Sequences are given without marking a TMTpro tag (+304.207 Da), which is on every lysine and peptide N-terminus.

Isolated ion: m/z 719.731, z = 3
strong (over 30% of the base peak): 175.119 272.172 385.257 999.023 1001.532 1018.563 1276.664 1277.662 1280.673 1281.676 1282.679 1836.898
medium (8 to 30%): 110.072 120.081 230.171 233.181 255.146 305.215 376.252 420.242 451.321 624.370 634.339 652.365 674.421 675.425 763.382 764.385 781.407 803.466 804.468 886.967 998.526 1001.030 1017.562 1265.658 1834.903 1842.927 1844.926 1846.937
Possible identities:
#1 AFEEESVEKDIPR (confident, 99%)
Monoisotopic mass: 2156.1610 Da
Share of listed intensity explained: 33%
Backbone bonds with an ion: 7 of 12
Protein: Chitinase-like protein 3 (Chil3, O35744)
Residues: 165-177
Measured neutral mass: 2156.171 Da
Residues the ladder does not order: F2-E3, S6-D10
Peak annotations:
120.081	imm(F)
175.119	y1
255.146	y2-NH3
272.172	y2
305.215	whole tag
376.252	b1
385.257	y3
624.370	y8++
652.365	b3
781.407	b4
886.967	b10++

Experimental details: The sample was sourced from Mus musculus. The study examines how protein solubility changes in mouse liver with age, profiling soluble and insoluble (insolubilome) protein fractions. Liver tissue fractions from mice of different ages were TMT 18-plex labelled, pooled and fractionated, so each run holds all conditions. Sample conditions: run type: fraction series; material: liver; fraction: 22. Proteins were digested with trypsin. The spectra come from Orbitrap Exploris 480, and fragmentation was by HCD.